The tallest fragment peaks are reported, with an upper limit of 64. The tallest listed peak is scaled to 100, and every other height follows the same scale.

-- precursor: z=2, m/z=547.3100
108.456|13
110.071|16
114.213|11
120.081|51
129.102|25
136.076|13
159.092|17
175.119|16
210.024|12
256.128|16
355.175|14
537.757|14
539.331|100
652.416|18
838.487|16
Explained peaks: 175.119 (y_1), 539.331 (y_5), 652.416 (y_6), 838.487 (y_7), 256.128 (b_3), 355.175 (PAW internal), 159.092 (W immonium)
Best match: SPAWIPVPAR (high)
Modifications: none
Chemical formula: C52H80N14O12
Matched intensity: 56%
Protein match: SH3 and multiple ankyrin repeat domains protein 3 (SHANK3, Q9BYB0)
Residues: 1240-1249
Protein's organism: Homo sapiens
Precursor neutral mass: 1092.605 Da
Residues the ladder does not order: S1-A3, P6-A9

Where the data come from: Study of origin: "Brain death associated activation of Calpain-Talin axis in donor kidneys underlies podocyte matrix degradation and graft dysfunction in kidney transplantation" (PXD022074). Organism(s): Homo sapiens. Biopsies homogenised in RIPA with inhibitors; pools of five per outcome separated by SDS-PAGE, lanes cut into horizontal slices, in-gel reduction, alkylation and trypsin digestion; nano-UHPLC-MS/MS on Q Exactive HF, label-free. The protease here was trypsin. Mass spectrometer: Q Exactive HF.